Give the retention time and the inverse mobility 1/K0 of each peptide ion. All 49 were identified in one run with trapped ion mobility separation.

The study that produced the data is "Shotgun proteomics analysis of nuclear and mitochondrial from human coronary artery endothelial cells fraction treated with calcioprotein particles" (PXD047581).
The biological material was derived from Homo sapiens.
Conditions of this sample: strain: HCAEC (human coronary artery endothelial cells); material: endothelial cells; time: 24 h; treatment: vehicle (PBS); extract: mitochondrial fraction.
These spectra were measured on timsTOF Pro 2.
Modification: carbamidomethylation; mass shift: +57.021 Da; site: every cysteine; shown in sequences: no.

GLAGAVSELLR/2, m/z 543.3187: 38.6 min, 1/K0 0.870
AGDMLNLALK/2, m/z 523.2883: 31.9 min, 1/K0 0.836
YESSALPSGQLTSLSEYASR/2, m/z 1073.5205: 36.5 min, 1/K0 1.178
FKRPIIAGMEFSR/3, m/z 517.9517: 23.2 min, 1/K0 0.803
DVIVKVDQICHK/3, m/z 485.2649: 17.8 min, 1/K0 0.750
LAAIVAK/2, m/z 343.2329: 12.4 min, 1/K0 0.711
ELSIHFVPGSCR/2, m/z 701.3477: 25.7 min, 1/K0 0.981
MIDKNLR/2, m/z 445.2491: 8.2 min, 1/K0 0.800
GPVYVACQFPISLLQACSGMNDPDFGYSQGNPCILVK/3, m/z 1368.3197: 51.8 min, 1/K0 1.201
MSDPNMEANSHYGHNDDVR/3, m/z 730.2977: 10.7 min, 1/K0 0.882
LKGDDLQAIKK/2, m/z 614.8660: 9.6 min, 1/K0 0.946
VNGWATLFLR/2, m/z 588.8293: 44.5 min, 1/K0 0.907
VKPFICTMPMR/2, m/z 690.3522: 25.3 min, 1/K0 0.958
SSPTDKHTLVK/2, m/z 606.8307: 7.2 min, 1/K0 0.889
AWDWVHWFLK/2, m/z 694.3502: 50.8 min, 1/K0 0.994
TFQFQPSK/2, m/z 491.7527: 16.5 min, 1/K0 0.827
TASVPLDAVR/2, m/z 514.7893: 19.7 min, 1/K0 0.811
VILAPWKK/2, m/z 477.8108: 18.9 min, 1/K0 0.856
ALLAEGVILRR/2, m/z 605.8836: 27.1 min, 1/K0 0.967
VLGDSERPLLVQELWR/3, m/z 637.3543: 42.8 min, 1/K0 0.831
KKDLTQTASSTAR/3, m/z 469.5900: 7.1 min, 1/K0 0.742
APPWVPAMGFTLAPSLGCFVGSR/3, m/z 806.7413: 52.5 min, 1/K0 1.090
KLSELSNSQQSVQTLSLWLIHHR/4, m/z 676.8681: 39.5 min, 1/K0 0.908
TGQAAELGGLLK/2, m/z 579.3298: 27.2 min, 1/K0 0.881
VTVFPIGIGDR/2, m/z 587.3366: 37.8 min, 1/K0 0.873
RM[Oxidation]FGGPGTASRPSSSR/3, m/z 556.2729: 7.6 min, 1/K0 0.863
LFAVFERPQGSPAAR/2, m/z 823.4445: 26.4 min, 1/K0 1.076
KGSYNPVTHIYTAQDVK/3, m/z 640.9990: 17.0 min, 1/K0 0.940
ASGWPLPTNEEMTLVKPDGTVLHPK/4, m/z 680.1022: 40.5 min, 1/K0 0.930
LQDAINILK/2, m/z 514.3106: 28.4 min, 1/K0 0.857
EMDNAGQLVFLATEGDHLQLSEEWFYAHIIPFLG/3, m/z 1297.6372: 54.4 min, 1/K0 1.187
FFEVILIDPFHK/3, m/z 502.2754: 49.9 min, 1/K0 0.824
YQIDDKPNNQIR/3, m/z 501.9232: 12.0 min, 1/K0 0.797
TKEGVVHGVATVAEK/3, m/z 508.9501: 9.8 min, 1/K0 0.820
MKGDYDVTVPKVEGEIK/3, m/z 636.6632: 23.4 min, 1/K0 0.922
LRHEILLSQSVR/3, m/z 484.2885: 14.2 min, 1/K0 0.795
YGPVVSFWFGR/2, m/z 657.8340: 46.0 min, 1/K0 0.944
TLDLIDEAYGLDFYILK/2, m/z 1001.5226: 53.1 min, 1/K0 1.196
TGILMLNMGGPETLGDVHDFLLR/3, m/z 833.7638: 51.4 min, 1/K0 1.039
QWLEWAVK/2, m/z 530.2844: 35.9 min, 1/K0 0.868
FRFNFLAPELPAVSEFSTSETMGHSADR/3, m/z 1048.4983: 48.1 min, 1/K0 1.224
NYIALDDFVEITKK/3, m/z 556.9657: 40.5 min, 1/K0 0.797
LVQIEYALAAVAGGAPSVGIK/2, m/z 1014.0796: 50.3 min, 1/K0 1.197
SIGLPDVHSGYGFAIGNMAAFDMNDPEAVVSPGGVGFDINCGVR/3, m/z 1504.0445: 51.6 min, 1/K0 1.224
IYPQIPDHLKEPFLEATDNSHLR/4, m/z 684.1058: 36.2 min, 1/K0 0.951
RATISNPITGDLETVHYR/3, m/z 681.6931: 26.6 min, 1/K0 0.929
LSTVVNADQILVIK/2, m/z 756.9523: 41.3 min, 1/K0 1.038
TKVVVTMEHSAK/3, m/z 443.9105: 8.3 min, 1/K0 0.786
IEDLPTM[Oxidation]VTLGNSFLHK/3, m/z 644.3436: 38.3 min, 1/K0 0.894